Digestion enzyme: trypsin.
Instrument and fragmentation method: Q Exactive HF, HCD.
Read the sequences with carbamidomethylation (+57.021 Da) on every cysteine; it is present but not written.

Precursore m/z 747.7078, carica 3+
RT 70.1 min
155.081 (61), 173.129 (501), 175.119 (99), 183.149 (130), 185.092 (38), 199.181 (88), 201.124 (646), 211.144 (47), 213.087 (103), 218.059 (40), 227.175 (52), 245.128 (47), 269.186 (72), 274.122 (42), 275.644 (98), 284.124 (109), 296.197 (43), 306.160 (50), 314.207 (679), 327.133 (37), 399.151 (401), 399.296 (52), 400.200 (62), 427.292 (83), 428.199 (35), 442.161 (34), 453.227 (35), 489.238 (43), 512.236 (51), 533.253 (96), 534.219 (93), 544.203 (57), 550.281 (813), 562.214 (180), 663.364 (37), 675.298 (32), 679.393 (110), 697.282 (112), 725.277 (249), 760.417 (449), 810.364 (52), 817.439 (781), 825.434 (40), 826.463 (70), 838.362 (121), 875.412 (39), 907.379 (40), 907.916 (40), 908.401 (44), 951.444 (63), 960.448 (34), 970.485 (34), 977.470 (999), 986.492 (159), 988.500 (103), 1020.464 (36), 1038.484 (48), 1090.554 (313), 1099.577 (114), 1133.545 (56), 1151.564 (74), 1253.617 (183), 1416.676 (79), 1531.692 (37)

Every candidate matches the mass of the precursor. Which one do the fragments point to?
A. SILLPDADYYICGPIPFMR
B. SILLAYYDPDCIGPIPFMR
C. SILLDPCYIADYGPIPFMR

Answer: A
Count the b and y ions that match: 20 for A, 14 for B and 12 for C.

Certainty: high, 99%
Peak labels: 175.12 y1; 306.16 y2; 453.23 y3; 550.28 y4; 275.64 y4++; 663.36 y5; 760.42 y6; 817.44 y7; 977.47 y8; 489.24 y8++; 1090.55 y9; 1253.62 y10; 1416.68 y11; 907.92 y15++; 201.12 b2; 314.21 b3; 427.29 b4; 825.43 b8; 988.50 b9; 1151.56 b10; 533.25 y4-NH3; 960.45 y8-NH3; 296.20 b3-H2O; 970.49 b9-H2O; 1133.55 b10-H2O; 173.13 a2; 399.30 a4; 155.08 internal-GP; 183.15 internal-LP-CO; 185.09 internal-PD-CO; 199.18 internal-IL-CO; 211.14 internal-LP; 213.09 internal-PD; 218.06 internal-CG; 227.18 internal-IL; 245.13 internal-PF; 274.12 internal-IC; 284.12 internal-PDA; 327.13 internal-YY; 399.15 internal-PDAD; 428.20 internal-ICGP; 442.16 internal-DYY; 562.21 internal-PDADY; 725.28 internal-PDADYY
Another precursor seems to contribute: TDYPNQVNNVLCFPFIFR [z=3] - 679.39 y5; 826.46 y6; 986.49 y7; 1099.58 y8